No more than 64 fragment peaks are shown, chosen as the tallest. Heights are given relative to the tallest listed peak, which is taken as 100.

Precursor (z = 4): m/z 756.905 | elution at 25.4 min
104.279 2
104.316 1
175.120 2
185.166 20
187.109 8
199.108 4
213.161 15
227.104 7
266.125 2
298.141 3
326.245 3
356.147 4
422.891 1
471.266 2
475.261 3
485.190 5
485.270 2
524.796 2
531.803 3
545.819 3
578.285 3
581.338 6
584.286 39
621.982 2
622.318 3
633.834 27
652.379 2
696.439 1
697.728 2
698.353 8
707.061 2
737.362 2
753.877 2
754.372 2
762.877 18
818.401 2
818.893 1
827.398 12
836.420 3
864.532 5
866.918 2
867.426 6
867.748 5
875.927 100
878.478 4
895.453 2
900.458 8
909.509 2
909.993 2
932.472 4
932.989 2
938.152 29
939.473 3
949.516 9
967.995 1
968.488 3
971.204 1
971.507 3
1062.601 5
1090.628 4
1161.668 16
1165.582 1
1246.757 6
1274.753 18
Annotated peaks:
- y1 +R, 175.120
- y5, 471.266
- y10^2, 485.270
- y13^2 +PAE, 633.834
- y13^3, 422.891
- y14^2 +E, 698.353
- y15^2 +E, 762.877
- y16^2 +E, 827.398
- y17^2 +P, 875.927
- y17^3, 584.286
- y18^2 +L, 932.472
- y18^3, 621.982
- y19^2 +A, 967.995
- y25^3, 867.426
- y26^3 +V, 900.458
- y27^3 +L, 938.152
- b2 +LV, 213.161
- b3 +L, 326.245
- b6 +VDR, 696.439
- b8 +PA, 864.532
- b10 +PE, 1090.628
- b10^2, 545.819
- b11 +A, 1161.668
- b11^2, 581.338
- b12 +L, 1274.753
- y15-18^2, 753.877
- y15-17^2, 754.372
- y16-18^2, 818.401
- y16-17^2, 818.893
- y17-18^2, 866.918
- a2, 185.166
- a12, 1246.757
- internal PE-28, 199.108
- internal PE, 227.104
- internal APE, 298.141
- internal PEE, 356.147
- internal PEEE, 485.190
- y18^3 isotope, 622.318
Peptide: LVLVDRPAPEALPEEEPAEAAAERPAGAR, 99%
Mods: none
Formula: C131H214N38O44
Calculated mass: 3023.5676 Da
Matched intensity: 84%
From protein: NADH-quinone oxidoreductase subunit I (SAMN02745219_02984, A0A1M6KW33)
Position in protein: 119-147
Observed mass: 3023.591 Da

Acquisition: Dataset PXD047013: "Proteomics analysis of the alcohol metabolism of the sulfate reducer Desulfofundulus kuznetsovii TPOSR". The specimen is from Desulfofundulus sp. TPOSR. The sample: strain: TPOSR (DSM 110707); genome: GCF_011393055.1; material: cells; treatment: methanol (20 mM) as electron donor; time: mid-exponential phase. The sample was digested using trypsin. Fragmentation was carried out by HCD, with Orbitrap Exploris 480 as the instrument.